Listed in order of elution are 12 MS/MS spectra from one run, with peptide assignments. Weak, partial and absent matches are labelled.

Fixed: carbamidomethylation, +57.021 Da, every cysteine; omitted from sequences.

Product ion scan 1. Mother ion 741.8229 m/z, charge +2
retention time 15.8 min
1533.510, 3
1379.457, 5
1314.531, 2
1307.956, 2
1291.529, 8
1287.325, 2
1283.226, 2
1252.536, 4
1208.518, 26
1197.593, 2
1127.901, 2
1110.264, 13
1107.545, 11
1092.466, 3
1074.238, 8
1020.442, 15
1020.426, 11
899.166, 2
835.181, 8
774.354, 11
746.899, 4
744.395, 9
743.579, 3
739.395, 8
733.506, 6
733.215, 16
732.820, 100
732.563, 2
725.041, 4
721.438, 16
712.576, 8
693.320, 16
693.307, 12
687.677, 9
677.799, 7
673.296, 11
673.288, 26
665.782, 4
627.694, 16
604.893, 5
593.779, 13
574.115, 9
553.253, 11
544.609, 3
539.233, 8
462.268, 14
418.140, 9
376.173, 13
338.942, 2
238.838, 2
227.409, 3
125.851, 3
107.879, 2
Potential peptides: {"HHTSSVY[Phospho]SISER": "probable, 90%"}
Identified fragments: precursor-H2O 2+ (732.820) | y10 (1208.518) | y8 (1020.442) | b3 (376.173) | y11 2+ (673.296) | b9 (1092.466)

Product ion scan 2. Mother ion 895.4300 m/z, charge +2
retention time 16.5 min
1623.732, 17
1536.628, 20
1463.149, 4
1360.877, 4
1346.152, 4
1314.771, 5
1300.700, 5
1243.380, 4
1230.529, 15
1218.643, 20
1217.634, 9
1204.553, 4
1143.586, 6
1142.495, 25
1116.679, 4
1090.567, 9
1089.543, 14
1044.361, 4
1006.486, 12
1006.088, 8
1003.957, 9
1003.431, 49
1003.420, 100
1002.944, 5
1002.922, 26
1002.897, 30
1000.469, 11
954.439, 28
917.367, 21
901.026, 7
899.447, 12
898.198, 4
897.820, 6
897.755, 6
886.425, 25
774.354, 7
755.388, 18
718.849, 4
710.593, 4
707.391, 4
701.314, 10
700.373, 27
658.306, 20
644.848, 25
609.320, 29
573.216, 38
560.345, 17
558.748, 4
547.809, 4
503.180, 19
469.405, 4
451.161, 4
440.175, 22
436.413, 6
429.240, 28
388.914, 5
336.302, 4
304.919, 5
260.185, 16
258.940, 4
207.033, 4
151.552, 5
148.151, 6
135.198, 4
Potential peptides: {"[Acetyl]-SDQEAKPSTEDLGDKK": "probable, 90%"}
Identified fragments: b5 (573.216) | y11 2+ (609.320) | y4-H2O (429.240) | y12 2+ (644.848) | precursor-H2O 2+ (886.425) | y5 (560.345) | b11 (1230.529) | y10 (1089.543) | b6 (701.314) | y11 (1217.634)

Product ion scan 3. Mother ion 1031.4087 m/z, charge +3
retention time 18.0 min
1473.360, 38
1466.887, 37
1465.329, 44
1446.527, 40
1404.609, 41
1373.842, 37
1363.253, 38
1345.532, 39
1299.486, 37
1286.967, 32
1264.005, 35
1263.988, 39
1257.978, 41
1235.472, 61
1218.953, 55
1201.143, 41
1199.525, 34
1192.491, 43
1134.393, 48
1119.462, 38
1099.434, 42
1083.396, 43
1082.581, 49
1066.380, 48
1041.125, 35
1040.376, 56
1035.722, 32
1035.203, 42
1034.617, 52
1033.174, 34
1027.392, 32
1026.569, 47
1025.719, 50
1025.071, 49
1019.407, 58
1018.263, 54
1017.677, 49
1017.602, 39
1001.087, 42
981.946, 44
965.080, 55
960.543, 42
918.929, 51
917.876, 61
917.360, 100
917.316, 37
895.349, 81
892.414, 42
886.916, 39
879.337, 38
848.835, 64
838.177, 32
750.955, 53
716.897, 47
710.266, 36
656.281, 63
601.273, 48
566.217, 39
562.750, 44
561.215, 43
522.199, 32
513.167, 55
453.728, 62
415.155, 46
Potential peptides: {"SGGNSYGSGGASYNPGSHGGY[Phospho]GGGSGGGSSYQGK": "unlikely, 35%", "SGGNSYGSGGASYNPGSHGGYGGGSGGGSSY[Phospho]QGK": "unlikely, 20%"}
Identified fragments, assuming the first: y20 2+ (917.360) | b11 (895.349) | y27 2+ (1235.472) | precursor-NH3 3+ (1025.719) | b24 2+ (1083.396) | y23 2+ (1099.434) | b6 (566.217) | y29 2+ (1345.532) | b30 2+ (1299.486) | b8 (710.266) | y28 2+ (1264.005)

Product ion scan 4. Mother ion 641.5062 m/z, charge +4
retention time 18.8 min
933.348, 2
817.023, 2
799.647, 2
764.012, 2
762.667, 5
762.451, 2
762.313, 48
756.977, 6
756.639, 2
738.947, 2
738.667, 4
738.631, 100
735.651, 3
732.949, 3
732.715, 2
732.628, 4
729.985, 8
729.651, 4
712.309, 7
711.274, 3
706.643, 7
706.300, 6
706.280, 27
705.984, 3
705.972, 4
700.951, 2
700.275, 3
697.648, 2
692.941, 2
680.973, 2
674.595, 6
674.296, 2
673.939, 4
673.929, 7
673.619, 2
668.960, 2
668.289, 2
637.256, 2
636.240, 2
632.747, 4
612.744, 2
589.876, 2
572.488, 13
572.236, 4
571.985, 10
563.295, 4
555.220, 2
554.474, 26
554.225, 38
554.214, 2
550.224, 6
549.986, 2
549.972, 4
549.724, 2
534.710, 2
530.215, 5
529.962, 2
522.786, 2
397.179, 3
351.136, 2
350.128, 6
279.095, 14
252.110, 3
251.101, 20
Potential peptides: {"DYAPPPRDY[Phospho]TY[Phospho]RDYGHSSSR": "unlikely, 20%", "DYAPPPRDY[Phospho]TYRDY[Phospho]GHSSSR": "unlikely, 15%", "DYAPPPRDYTY[Phospho]RDY[Phospho]GHSSSR": "unlikely, 10%"}
Identified fragments, assuming the first: y17 3+ (738.631) | y18 3+ (762.313) | y17 4+ (554.225) | y16 3+ (706.280) | y17 4+ isotope (554.474) | a2 (251.101) | b2 (279.095) | y18 4+ (571.985) | y15 3+ (673.929) | b3 (350.128) | int. PPPRD (563.295) | y18 4+ isotope (572.236) | y7 2+ (397.179) | b17 3+ (738.947) | precursor-NH3 4+ (637.256)

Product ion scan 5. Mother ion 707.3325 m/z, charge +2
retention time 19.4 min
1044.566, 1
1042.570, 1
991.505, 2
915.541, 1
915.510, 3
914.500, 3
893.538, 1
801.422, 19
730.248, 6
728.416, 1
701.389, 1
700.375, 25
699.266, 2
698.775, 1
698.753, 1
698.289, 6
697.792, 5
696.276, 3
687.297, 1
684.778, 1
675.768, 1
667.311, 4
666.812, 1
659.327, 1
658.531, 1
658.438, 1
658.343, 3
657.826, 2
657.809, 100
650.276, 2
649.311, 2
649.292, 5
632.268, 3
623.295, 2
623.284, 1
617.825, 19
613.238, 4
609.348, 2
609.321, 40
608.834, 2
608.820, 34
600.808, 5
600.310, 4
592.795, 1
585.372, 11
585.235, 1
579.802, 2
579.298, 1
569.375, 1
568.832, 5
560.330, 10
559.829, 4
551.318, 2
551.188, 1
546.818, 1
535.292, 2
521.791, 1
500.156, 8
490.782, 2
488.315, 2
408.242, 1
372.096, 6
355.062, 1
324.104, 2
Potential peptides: {"Y[Phospho]QQITPVNQSR": "probable, 90%"}
Identified fragments: y6 (700.375) | y7 (801.422) | b3 (500.156) | b2 (372.096) | b4 (613.238) | y8 isotope (915.510) | y8 (914.500) | b5-H2O (696.276) | precursor-H3PO4 2+ (658.343) | y9 (1042.570) | y9 2+ (521.791)

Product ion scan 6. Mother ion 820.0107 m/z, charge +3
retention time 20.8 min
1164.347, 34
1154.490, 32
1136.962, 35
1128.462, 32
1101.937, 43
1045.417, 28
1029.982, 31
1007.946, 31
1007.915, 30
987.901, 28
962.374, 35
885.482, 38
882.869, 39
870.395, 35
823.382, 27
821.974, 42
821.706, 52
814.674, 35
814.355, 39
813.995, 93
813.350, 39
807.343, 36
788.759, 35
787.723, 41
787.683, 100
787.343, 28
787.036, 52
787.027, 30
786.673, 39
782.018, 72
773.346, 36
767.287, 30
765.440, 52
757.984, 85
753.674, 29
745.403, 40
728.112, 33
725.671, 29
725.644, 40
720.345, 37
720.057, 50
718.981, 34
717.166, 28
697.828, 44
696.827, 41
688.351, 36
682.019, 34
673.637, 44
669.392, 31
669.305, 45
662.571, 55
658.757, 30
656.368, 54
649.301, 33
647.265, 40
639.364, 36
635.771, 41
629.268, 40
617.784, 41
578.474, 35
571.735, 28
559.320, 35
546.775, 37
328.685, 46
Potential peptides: {"ADS[Phospho]IHNTY[Phospho]STDHASAAPPSVTR": "unlikely, 15%", "ADSIHNTY[Phospho]S[Phospho]TDHASAAPPSVTR": "unlikely, 10%", "ADSIHNTY[Phospho]ST[Phospho]DHASAAPPSVTR": "unlikely, 10%", "ADSIHNT[Phospho]Y[Phospho]STDHASAAPPSVTR": "unlikely, 5%"}
Identified fragments, assuming the first: precursor-H2O 3+ (813.995) | y20 3+ (757.984) | y6 (656.368) | y6 2+ (328.685) | y9 (885.482) | y5 (559.320) | precursor-H3PO4 3+ (787.343) | y18-NH3 2+ (987.901)

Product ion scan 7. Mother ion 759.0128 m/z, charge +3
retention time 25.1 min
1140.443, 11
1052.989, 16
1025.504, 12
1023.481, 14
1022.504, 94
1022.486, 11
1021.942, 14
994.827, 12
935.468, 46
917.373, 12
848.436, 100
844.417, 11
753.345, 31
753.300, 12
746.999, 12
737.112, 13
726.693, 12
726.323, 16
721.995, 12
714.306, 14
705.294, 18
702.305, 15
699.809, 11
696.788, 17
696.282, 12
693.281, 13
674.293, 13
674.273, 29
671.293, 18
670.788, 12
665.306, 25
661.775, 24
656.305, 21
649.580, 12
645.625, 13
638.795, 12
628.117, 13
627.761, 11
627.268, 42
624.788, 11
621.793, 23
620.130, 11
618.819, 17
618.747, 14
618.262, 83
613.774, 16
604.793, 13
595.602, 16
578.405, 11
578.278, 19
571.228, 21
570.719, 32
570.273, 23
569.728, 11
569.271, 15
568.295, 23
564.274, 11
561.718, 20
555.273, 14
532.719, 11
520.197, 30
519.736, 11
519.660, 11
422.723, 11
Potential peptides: {"TAANKS[Phospho]PCETISSPSSTLESK": "likely, 75%", "T[Phospho]AANKSPCETISSPSSTLESK": "unlikely, 10%"}
Identified fragments, assuming the first: y8 (848.436) | y10 (1022.504) | b11-H2O 2+ (618.262) | y9 (935.468) | b11 2+ (627.268) | b10 2+ (570.719) | precursor-NH3 3+ (753.345) | b9 2+ (520.197) | b13-H3PO4 2+ (665.306) | b12-H2O 2+ (661.775) | b12-H3PO4 2+ (621.793) | y11 2+ (568.295) | b10-H2O 2+ (561.718) | b11-H3PO4 2+ (578.278) | b12 2+ isotope (671.293) | b13-H2O 2+ (705.294) | y12 2+ (618.819) | b13 2+ (714.306) | b11-NH3 2+ (618.747) | b12 2+ (670.788) | b10 (1140.443)

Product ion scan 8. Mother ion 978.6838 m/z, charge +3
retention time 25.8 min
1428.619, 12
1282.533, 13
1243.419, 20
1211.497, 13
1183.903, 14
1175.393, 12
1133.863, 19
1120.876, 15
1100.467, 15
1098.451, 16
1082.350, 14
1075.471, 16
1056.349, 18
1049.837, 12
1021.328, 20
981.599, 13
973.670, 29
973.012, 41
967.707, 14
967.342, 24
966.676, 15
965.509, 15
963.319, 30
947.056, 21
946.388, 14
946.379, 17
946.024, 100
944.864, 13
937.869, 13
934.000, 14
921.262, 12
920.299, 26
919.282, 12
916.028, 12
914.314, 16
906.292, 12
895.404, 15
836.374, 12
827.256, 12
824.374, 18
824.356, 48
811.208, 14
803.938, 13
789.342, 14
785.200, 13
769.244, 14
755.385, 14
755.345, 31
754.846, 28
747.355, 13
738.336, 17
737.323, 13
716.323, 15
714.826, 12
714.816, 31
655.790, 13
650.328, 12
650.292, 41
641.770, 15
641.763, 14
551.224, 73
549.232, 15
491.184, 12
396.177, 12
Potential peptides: {"RYEPY[Phospho]GMY[Phospho]SDDDANSDASSVCSER": "possible, 40%", "RY[Phospho]EPYGMY[Phospho]SDDDANSDASSVCSER": "unlikely, 20%", "RYEPYGMY[Phospho]S[Phospho]DDDANSDASSVCSER": "unlikely, 10%", "RY[Phospho]EPY[Phospho]GMYSDDDANSDASSVCSER": "unlikely, 10%"}
Identified fragments, assuming the first: precursor-H3PO4 3+ (946.024) | y4 (551.224) | y7 (824.356) | precursor-NH3 3+ (973.012) | y5 (650.292) | y21 2+ (1243.419) | b19-H2O 2+ (1133.863) | y8 (895.404) | y12 2+ (641.770) | y10 2+ (549.232) | b11 2+ (769.244) | b20-NH3 2+ (1183.903) | y6 (737.323) | y11 (1211.497) | y12 (1282.533) | b14 2+ (919.282)

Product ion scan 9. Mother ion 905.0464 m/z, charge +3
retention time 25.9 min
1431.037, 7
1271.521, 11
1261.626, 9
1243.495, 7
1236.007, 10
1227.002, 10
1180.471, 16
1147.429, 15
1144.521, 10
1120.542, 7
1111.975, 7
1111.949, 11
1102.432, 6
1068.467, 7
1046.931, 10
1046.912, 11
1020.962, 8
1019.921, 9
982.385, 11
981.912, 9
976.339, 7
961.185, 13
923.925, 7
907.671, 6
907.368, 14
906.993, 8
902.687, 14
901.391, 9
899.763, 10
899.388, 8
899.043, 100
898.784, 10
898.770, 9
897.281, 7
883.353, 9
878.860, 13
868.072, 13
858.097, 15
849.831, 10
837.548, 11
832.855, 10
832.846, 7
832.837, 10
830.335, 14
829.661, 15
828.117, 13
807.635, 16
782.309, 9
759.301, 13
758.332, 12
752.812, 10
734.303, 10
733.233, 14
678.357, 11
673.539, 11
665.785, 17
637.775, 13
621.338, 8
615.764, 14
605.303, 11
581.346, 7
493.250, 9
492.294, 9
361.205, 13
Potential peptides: {"QVQHEESTEGEADHSGY[Phospho]AGELGFR": "probable, 90%"}
Identified fragments: precursor-H2O 3+ (899.043) | y16-H2O 2+ (878.860) | y6 (678.357) | b19 2+ (1046.912) | b6-NH3 (734.303) | y4 (492.294) | y18 2+ (981.912) | b4 (493.250) | y5 (621.338) | b15 2+ (832.846) | b9 (1068.467) | y22 2+ (1243.495) | b20-H2O 2+ (1102.432)

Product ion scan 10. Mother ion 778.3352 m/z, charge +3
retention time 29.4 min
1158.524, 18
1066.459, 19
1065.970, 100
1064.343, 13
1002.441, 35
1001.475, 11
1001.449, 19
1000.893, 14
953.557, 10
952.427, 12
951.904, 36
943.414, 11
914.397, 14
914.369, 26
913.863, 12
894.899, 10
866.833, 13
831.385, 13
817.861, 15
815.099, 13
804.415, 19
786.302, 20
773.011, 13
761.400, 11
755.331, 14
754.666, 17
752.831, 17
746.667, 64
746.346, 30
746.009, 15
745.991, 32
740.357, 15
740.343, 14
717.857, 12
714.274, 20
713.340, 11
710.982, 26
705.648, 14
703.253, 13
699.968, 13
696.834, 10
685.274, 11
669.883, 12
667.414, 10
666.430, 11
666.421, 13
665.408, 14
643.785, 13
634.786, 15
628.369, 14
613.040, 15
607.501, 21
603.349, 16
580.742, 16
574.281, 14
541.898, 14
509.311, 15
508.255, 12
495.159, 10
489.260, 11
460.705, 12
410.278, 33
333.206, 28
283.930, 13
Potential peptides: {"AMEVDERPTEQY[Phospho]SDIGGLDK": "probable, 90%"}
Identified fragments: y18 2+ (1065.970) | y16 2+ (951.904) | y18 3+ (710.982) | b15-NH3 2+ (914.369) | y17 2+ (1001.449) | y8 (804.415) | b10 (1158.524) | y19 3+ (754.666) | b11-H2O 2+ (634.786) | b11 2+ (643.785) | b7 (831.385) | b15-H2O 2+ (913.863) | y16-NH3 2+ (943.414) | y5 (489.260)

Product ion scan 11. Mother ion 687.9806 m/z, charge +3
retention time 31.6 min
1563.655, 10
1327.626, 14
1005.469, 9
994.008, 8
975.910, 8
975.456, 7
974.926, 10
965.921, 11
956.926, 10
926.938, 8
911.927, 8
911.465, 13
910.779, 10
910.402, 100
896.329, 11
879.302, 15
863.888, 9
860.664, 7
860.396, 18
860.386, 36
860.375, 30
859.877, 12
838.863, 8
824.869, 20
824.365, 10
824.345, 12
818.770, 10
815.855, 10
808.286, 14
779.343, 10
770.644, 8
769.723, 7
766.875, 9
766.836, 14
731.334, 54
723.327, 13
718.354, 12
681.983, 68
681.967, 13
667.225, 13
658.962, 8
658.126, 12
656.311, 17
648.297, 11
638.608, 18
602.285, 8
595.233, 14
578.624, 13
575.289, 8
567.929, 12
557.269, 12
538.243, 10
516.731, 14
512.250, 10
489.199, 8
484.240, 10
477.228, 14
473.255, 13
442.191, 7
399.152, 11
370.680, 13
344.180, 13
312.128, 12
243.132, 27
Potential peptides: {"LETADAPARLEYY[Phospho]ENAR": "possible, 45%", "LETADAPARLEY[Phospho]YENAR": "possible, 45%"}
Identified fragments, assuming the first: y15 2+ (910.402) | precursor-H2O 3+ (681.983) | y11 2+ (731.334) | b2 (243.132) | y13 2+ isotope (824.869) | y12 2+ (766.836) | b3 (344.180) | y14 2+ (859.877) | y16-H2O 2+ (965.921) | y13-NH3 2+ (815.855) | y13 2+ (824.365) | y16 2+ (974.926) | b11-H2O 2+ (575.289)

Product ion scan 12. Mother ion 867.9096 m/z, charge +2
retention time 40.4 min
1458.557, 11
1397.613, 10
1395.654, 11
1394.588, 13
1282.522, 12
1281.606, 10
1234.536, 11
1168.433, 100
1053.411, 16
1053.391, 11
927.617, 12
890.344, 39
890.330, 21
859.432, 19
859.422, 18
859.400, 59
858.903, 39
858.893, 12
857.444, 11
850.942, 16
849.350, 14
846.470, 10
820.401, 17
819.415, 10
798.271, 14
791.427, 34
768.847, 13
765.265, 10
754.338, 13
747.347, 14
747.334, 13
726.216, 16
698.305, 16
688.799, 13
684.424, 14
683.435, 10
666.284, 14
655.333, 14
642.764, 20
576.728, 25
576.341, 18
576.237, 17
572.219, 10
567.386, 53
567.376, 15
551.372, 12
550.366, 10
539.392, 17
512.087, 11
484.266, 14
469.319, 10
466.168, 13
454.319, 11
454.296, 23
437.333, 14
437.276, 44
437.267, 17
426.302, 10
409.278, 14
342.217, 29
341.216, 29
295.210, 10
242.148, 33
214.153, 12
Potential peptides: {"QLVLIDYGDQY[Phospho]TAR": "probable, 85%"}
Identified fragments: y9 (1168.433) | precursor-NH3 2+ (859.400) | b5 (567.386) | b4-NH3 (437.276) | precursor-H2O 2+ (858.903) | y7 (890.344) | b2 (242.148) | b3 (341.216) | b4 (454.296) | a5 (539.392) | y8 (1053.411) | y11-H2O 2+ (688.799) | y11 (1394.588) | y12 2+ (747.334) | a2 (214.153) | b5-NH3 (550.366) | y4-H2O (572.219)

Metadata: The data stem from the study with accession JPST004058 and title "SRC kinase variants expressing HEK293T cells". Taxonomy: Homo sapiens. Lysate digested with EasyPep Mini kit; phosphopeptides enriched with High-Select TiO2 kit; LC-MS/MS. Sample conditions: strain: HEK293T; material: cell lysate; extract: TiO2 phosphopeptide enrichment. Digestion enzyme: trypsin.